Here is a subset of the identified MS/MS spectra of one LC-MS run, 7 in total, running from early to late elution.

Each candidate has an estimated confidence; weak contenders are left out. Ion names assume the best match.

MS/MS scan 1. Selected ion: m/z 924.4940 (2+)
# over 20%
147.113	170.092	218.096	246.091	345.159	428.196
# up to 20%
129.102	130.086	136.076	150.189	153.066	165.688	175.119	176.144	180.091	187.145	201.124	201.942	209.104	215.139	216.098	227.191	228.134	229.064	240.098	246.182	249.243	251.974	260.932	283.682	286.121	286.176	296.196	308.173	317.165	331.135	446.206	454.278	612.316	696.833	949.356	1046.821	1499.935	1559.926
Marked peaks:
147.113,y1 +K
246.182,y2 +V
454.278,y4 +HA
246.091,b2 +NM
345.159,b3 +V
446.206,b4 +T
129.102,y1-H2O
130.086,y1-NH3
229.064,b2-NH3
428.196,b4-H2O
612.316,b6-H2O
218.096,a2
317.165,a3
187.145,int. TI-CO
201.124,int. VT
209.104,int. HA
215.139,int. TI
228.134,int. LN
286.176,int. TIA
308.173,int. HAV
Putative peptide: NMVTIALNEGTLHHAVK - fairly confident, 90%
Modifications: none | Elemental formula: C80H134N24O24S | Bond coverage: 6 of 16 | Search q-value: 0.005 | Precursor neutral mass: 1846.973 Da

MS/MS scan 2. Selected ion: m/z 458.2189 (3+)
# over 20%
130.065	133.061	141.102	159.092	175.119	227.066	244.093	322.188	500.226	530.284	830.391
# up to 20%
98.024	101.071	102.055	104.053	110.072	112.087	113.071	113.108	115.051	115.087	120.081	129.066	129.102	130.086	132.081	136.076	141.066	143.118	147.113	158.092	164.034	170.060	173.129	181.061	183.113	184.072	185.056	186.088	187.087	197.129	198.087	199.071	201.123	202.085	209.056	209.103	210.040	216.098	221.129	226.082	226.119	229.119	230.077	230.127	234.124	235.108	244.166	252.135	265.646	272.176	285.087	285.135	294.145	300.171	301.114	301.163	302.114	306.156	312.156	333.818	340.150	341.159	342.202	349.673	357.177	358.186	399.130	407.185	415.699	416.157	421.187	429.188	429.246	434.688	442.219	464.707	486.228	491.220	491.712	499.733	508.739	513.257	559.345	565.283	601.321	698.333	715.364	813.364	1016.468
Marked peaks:
175.119,y1 +R
322.188,y2 +F
230.127,y3 2+ +H
530.284,y4 +A
265.646,y4 2+
601.321,y5 +A
301.163,y5 2+
715.364,y6 +N
358.186,y6 2+
830.391,y7 +D
415.699,y7 2+
1016.468,y8 +W
508.739,y8 2+
565.283,y9 2+ +L
244.093,b2 +DQ
357.177,b3 +L
158.092,y1-NH3
442.219,y3-NH3
513.257,y4-NH3
698.333,y6-NH3
349.673,y6-NH3 2+
813.364,y7-NH3
407.185,y7-NH3 2+
499.733,y8-H2O 2+
500.226,y8-NH3 2+
226.082,b2-H2O
227.066,b2-NH3
340.150,b3-NH3
216.098,a2
186.088,int. NA
209.103,int. AH
230.077,int. DN
272.176,int. LW-CO
285.135,int. HF
300.171,int. LW
301.114,int. DNA
302.114,int. WD
416.157,int. WDN
101.071,immonium Q
110.072,immonium H
112.087,immonium R-NH3
120.081,immonium F
159.092,immonium W
Putative peptide: DQLWDNAAHFR - confident, 99%
Modifications: none | Elemental formula: C61H85N19O18 | Bond coverage: 9 of 10 | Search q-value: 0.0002 | Precursor neutral mass: 1371.635 Da

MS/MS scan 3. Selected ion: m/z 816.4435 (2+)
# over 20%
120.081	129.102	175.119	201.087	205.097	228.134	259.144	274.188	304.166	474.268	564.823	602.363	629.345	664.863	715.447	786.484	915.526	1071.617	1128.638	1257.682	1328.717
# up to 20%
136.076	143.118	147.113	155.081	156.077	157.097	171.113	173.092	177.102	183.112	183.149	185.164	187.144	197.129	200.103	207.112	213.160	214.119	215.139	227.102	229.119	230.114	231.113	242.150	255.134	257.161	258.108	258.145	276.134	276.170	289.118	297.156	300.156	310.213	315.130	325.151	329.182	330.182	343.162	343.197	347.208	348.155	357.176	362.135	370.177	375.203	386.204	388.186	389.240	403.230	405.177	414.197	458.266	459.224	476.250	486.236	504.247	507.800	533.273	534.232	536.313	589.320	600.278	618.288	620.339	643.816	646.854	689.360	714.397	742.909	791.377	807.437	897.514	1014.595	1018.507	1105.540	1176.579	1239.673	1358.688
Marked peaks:
175.119,y1 +R
274.188,y2 +V
403.230,y3 +E
474.268,y4 +A
602.363,y5 +K
715.447,y6 +L
786.484,y7 +A
915.526,y8 +E
458.266,y8 2+
1014.595,y9 +V
507.800,y9 2+
1071.617,y10 +G
536.313,y10 2+
1128.638,y11 +G
564.823,y11 2+
1257.682,y12 +E
629.345,y12 2+
1328.717,y13 +A
664.863,y13 2+
714.397,y14 2+ +V
742.909,y15 2+ +G
205.097,b2 +FG
304.166,b3 +V
375.203,b4 +A
504.247,b5 +E
618.288,b7 +GG
1358.688,b14
257.161,y2-NH3
386.204,y3-NH3
897.514,y8-H2O
1239.673,y12-H2O
620.339,y12-H2O 2+
486.236,b5-H2O
600.278,b7-H2O
177.102,a2
276.170,a3
347.208,a4
476.250,a5
807.437,precursor-H2O 2+
129.102,int. GV-CO
143.118,int. VA-CO
157.097,int. GV
171.113,int. VA
173.092,int. AE-CO
201.087,int. AE
214.119,int. GGV
228.134,int. GVA
229.119,int. VE
258.108,int. AEG
300.156,int. VAE
315.130,int. AEGG
329.182,int. KAE
343.162,int. EGGV
357.176,int. GVAE
120.081,immonium F
Putative peptide: FGVAEGGVEALKAEVR - confident, 99%
Modifications: none | Elemental formula: C72H118N20O23 | Bond coverage: 15 of 15 | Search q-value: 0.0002 | Precursor neutral mass: 1630.872 Da
Likely also present: ITIQASGGLSDAEIEK [z=2] - y1 147.113, b2 215.139, y3 389.240, y5 589.320, y7 791.377, y10 1018.507, y11 1105.540, y12 1176.579

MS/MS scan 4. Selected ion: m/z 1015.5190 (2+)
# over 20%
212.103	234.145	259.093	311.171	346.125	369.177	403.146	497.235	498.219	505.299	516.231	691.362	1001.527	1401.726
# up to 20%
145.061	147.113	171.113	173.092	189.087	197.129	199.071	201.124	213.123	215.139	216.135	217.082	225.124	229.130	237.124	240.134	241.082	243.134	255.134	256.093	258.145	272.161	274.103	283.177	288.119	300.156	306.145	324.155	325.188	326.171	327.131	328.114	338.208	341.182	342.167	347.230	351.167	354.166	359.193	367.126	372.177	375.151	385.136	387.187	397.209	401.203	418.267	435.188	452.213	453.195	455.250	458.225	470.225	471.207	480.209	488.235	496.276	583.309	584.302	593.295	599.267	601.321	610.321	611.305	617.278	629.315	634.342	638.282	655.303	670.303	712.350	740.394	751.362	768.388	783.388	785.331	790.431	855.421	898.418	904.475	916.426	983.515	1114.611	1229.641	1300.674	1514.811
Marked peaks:
147.113,y1 +K
234.145,y2 +S
347.230,y3 +L
418.267,y4 +A
505.299,y5 +S
634.342,y6 +E
691.362,y7 +G
790.431,y8 +V
904.475,y9 +N
1001.527,y10 +P
1114.611,y11 +I
1229.641,y12 +D
1300.674,y13 +A
1401.726,y14 +T
1514.811,y15 +I
171.113,b2 +LG
258.145,b3 +S
387.187,b4 +E
516.231,b5 +E
629.315,b6 +I
916.426,b9 +TAD
216.135,y2-H2O
983.515,y10-H2O
240.134,b3-H2O
369.177,b4-H2O
498.219,b5-H2O
611.305,b6-H2O
712.350,b7-H2O
783.388,b8-H2O
898.418,b9-H2O
359.193,a4
488.235,a5
601.321,a6
145.061,int. GS
173.092,int. TA
189.087,int. SE-CO
197.129,int. IT-H2O
199.071,int. SE-H2O
201.124,int. LS
212.103,int. PN
215.139,int. IT
217.082,int. SE
225.124,int. EI-H2O
241.082,int. EE-H2O
243.134,int. EI
256.093,int. GSE-H2O
259.093,int. EE
272.161,int. SAL
274.103,int. GSE
288.119,int. TAD
300.156,int. ADI
311.171,int. PNV
325.188,int. IPN
326.171,int. DIP
328.114,int. SEE-H2O
346.125,int. SEE
354.166,int. EEI-H2O
372.177,int. EEI
397.209,int. ADIP
401.203,int. ITAD
403.146,int. GSEE
497.235,int. PNVGE
Putative peptide: LGSEEITADIPNVGESALSK - confident, 99%
Modifications: none | Elemental formula: C86H144N22O34 | Bond coverage: 18 of 19 | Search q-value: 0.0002 | Precursor neutral mass: 2029.023 Da

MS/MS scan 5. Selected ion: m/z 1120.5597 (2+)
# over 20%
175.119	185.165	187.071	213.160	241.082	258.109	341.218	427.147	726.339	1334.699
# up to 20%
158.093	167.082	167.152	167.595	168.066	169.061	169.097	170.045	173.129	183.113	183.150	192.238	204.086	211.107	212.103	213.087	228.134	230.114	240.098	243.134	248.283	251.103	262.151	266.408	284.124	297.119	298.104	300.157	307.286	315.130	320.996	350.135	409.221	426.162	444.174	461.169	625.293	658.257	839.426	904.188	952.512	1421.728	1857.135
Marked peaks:
175.119,y1 +R
262.151,y2 +S
409.221,y3 +F
625.293,y5 +SE
726.339,y6 +T
839.426,y7 +L
952.512,y8 +I
1334.699,y12
1421.728,y13 +S
213.160,b2 +LV
341.218,b3 +Q
158.093,y1-NH3
185.165,a2
169.061,int. EG-H2O
169.097,int. PA
187.071,int. EG
228.134,int. VQ
230.114,int. QE-CO
240.098,int. QE-H2O
251.103,int. YS
258.109,int. QE
284.124,int. PAD
297.119,int. QEG-H2O
315.130,int. QEG
350.135,int. GEY
444.174,int. QEGE
Putative peptide: LVQEGEYSPADVILTSEFSR - confident, 99%
Modifications: none | Elemental formula: C99H154N24O35 | Bond coverage: 11 of 19 | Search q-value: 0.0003 | Precursor neutral mass: 2239.105 Da

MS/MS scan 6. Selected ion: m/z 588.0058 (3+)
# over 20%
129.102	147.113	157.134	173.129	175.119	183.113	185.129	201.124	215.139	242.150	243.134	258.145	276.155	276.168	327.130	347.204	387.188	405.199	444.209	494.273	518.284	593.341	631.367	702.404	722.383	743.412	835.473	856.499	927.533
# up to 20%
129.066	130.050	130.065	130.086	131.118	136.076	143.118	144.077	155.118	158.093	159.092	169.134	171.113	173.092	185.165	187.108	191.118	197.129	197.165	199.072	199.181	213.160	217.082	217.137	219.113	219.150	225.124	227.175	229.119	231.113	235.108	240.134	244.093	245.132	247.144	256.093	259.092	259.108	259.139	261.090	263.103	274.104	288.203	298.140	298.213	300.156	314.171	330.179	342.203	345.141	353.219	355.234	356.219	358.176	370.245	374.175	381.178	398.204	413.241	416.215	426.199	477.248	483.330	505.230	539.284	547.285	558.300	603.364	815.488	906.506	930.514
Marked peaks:
175.119,y1 +R
276.168,y2 +T
347.204,y3 +A
494.273,y4 +F
593.341,y5 +V
722.383,y6 +E
835.473,y7 +L
906.506,y8 +A
370.245,b3 +KLQ
483.330,b4 +L
743.412,b6 +ME
856.499,b7 +I
927.533,b8 +A
158.093,y1-NH3
259.139,y2-NH3
330.179,y3-NH3
477.248,y4-NH3
353.219,b3-NH3
298.213,int. IAL
314.171,int. EIA
342.203,int. LEV
355.234,int. LQL
374.175,int. LME
413.241,int. ALEV
Putative peptide: KLQLMEIALEVFATR - confident, 99%
Modifications: none | Elemental formula: C80H136N20O22S | Bond coverage: 11 of 14 | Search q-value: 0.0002 | Precursor neutral mass: 1760.996 Da
Likely also present: AGDTVIEFDLALLEEK [z=3] - b2 129.066, y1 147.113, b3 244.093, y2 276.155, b4 345.141, y3 405.199, b5 444.209, y4 518.284, y5 631.367, y6 702.404, y7 815.488, y8 930.514

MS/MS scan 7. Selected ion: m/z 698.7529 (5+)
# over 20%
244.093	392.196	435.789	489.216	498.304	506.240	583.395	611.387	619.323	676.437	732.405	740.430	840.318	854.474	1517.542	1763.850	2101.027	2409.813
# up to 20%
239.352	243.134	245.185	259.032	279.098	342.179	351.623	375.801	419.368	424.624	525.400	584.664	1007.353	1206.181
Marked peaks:
392.196,y3 +NMK
506.240,y4 +N
619.323,y5 +I
732.405,y6 +I
498.304,b4
611.387,b5 +L
740.430,b6 +E
854.474,b7 +N
489.216,y4-NH3
583.395,a5
243.134,int. EL
244.093,int. EN
279.098,int. DY
342.179,int. INN
Putative peptide: RVELLENLLDYMKPDMTHEEVMAIINNMK - fairly confident, 90%
Modifications: none | Elemental formula: C151H249N39O47S4 | Bond coverage: 8 of 28 | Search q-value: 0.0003 | Precursor neutral mass: 3488.728 Da

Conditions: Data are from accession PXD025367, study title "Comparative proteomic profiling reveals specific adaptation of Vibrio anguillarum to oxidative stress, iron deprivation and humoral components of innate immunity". Organism(s): Vibrio anguillarum. The study examines how the fish pathogen Vibrio anguillarum adapts its proteome to conditions mimicking vibriosis: growth phase, oxidative stress, iron limitation and exposure to salmon serum (complement). Cell pellets and secretomes were profiled by label-free proteomics. Peptides were generated by digestion with trypsin. Spectra were recorded on Q Exactive using HCD fragmentation.